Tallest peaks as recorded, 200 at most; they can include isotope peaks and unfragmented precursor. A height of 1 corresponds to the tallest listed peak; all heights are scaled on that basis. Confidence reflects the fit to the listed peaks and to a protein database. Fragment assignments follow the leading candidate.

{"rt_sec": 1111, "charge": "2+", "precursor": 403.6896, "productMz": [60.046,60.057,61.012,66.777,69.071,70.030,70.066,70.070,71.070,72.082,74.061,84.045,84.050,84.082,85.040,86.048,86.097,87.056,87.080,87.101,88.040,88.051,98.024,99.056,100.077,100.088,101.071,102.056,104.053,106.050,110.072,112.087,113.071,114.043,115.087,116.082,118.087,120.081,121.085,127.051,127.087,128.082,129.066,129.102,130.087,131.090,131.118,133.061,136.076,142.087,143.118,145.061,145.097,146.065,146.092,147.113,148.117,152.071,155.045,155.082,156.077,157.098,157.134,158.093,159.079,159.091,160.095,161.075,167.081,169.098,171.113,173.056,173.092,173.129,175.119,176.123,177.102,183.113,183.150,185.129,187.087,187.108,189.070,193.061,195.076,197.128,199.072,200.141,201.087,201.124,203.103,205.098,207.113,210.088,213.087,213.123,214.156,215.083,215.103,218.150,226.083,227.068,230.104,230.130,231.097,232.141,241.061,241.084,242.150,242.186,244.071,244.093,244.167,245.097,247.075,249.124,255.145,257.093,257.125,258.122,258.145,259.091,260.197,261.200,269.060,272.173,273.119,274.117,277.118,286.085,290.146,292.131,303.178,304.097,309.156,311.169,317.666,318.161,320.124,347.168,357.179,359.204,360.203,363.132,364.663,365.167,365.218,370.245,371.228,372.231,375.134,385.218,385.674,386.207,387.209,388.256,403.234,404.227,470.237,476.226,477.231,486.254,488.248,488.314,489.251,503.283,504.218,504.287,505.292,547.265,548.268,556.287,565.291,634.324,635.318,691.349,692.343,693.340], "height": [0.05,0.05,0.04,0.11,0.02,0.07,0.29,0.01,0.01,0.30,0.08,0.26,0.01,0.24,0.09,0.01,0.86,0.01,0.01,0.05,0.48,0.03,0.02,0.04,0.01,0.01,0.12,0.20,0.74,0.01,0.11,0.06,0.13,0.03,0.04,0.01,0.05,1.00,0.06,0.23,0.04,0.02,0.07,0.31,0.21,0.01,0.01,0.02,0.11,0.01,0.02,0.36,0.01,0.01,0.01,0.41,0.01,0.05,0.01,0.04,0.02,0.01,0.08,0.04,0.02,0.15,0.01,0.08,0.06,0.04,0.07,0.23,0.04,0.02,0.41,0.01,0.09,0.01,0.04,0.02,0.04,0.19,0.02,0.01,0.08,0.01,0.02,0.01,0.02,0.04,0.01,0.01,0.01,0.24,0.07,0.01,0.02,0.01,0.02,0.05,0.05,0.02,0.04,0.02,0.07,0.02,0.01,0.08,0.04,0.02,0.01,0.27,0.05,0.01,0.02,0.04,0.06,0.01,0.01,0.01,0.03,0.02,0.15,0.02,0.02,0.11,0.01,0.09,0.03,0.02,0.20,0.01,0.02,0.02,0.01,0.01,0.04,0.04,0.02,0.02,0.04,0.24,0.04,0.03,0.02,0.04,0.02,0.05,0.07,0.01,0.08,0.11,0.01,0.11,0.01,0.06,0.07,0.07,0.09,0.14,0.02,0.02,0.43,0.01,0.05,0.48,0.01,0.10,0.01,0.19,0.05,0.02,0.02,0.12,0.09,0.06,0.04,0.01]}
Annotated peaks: 86.097 immonium L/I; 104.053 immonium M; 88.040 a1; 503.283 y4; 147.113 y1; 145.061 a2; 129.102 y1-H2O; 84.045 immonium Q-NH3; 84.082 immonium K-NH3; 173.056 b2; 130.087 y1-NH3; 260.197 y2; 101.071 immonium Q; 634.324 y5; 504.287 y4 isotope; 375.134 internal MDQ; 371.228 y3-NH3; 691.349 y6; 388.256 y3; 87.101 immonium L/I isotope; 370.245 y3-H2O; 357.179 internal DQI; 317.666 y5++; 304.097 b3; 242.186 y2-H2O; 286.085 b3-H2O; 261.200 y2 isotope; 486.254 y4-NH3; 146.065 a2 isotope; 372.231 y3-NH3 isotope; 155.045 b2-H2O; 505.292 y4 2nd isotope; 131.090 y1-NH3 isotope; 148.117 y1 isotope
Proposed sequence: DGMDQIK 99%
PTMs: none
Elemental formula: C32H55N9O13S
Theoretical neutral mass: 805.3640 Da
Precursor mass error: +0.8 ppm
Backbone bonds with an ion: 6 of 6
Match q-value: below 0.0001
Protein match: Ribosome-recycling factor (frr, A1B966)
Taxon: Paracoccus denitrificans
Order taken from the database: none

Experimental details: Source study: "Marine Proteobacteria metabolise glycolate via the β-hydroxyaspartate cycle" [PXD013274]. The sample comes from Paracoccus denitrificans PD1222. The sample: strain: PD1222; material: cells; time: mid-exponential phase; extract: SDS lysate, tryptic peptides (SP3). Digestion was done with trypsin. Acquisition was done on Q Exactive.